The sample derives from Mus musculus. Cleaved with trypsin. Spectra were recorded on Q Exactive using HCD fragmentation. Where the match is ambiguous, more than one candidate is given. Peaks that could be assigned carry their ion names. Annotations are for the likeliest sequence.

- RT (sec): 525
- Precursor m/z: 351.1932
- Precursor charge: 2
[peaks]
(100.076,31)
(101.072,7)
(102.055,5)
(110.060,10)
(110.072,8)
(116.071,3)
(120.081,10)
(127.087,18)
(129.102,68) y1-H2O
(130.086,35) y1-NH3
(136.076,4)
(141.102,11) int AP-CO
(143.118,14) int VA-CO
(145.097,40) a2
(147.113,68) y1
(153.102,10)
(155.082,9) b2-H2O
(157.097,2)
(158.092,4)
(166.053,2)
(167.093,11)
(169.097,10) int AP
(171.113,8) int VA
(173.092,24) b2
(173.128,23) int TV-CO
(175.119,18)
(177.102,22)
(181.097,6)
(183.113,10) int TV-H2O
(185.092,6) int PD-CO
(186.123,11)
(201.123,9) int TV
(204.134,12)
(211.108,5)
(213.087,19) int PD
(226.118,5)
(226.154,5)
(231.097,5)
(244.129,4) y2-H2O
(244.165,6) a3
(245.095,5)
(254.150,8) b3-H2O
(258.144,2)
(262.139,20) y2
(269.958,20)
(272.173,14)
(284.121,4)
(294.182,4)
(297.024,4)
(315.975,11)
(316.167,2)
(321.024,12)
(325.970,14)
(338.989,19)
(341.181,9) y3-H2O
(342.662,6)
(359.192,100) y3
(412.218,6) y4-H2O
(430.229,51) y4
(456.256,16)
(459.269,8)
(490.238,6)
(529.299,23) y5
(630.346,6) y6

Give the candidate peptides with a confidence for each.
- ATVAPDK | 90%